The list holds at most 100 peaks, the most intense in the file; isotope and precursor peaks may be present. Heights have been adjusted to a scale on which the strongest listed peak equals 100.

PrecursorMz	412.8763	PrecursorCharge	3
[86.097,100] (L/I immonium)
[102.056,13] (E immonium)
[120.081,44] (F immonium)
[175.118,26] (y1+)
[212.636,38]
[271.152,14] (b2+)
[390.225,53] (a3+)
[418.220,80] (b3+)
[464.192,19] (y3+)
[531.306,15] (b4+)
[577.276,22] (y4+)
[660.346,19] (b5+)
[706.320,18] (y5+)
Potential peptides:
* RNFIELC(cam)ER - 99%
Calculated mass: 1235.6081 Da; Backbone bonds with an ion: 6 of 8; Neutral mass: 1235.607 Da

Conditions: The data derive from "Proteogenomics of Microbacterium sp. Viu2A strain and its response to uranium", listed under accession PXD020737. The sample is from Microbacterium sp. Proteins separated briefly by SDS-PAGE, excised as polyacrylamide bands, trypsin-digested; peptides analysed by nanoLC-MS/MS on a Q Exactive HF with a 180-min gradient. Sample conditions: strain: Viu2A. Protein cleavage by trypsin. The instrument in this experiment was Q Exactive HF.